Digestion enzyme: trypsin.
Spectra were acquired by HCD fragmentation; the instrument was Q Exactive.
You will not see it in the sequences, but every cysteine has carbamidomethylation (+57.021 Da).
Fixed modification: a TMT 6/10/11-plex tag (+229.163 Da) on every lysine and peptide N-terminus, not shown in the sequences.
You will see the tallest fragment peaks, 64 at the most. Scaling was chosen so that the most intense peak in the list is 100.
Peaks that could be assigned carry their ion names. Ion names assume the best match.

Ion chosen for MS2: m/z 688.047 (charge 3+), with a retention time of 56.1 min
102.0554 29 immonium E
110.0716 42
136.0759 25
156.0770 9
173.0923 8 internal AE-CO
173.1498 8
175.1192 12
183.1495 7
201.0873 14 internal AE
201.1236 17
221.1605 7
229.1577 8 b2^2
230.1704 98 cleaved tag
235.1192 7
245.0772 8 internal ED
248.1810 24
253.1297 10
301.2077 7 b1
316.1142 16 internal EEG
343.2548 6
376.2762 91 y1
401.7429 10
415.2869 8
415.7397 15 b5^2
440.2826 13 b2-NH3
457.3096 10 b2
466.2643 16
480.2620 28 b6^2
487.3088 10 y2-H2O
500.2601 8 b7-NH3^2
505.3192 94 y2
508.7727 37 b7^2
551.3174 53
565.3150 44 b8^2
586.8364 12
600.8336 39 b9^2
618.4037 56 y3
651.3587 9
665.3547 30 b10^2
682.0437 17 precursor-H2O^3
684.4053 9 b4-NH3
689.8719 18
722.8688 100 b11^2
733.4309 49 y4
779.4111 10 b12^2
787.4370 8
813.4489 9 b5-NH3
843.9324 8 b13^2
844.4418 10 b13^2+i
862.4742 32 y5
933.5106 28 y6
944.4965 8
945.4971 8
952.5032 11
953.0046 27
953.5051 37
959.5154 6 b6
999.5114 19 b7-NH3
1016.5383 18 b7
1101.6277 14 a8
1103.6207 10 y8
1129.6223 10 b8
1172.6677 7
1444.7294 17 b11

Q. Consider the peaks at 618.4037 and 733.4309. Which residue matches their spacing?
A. The distance between the peaks is 115.0272, which fits the residue mass of aspartate (D), 115.0269.

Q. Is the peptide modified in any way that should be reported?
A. The answer is no.

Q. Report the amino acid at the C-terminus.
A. The residue is lysine (K).

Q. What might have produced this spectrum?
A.
1. ARPFEEGLAEDIEK (confident, 99%)

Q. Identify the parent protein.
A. Eukaryotic translation elongation factor 2 (EEF2, A0A669D405), residues 606 to 619.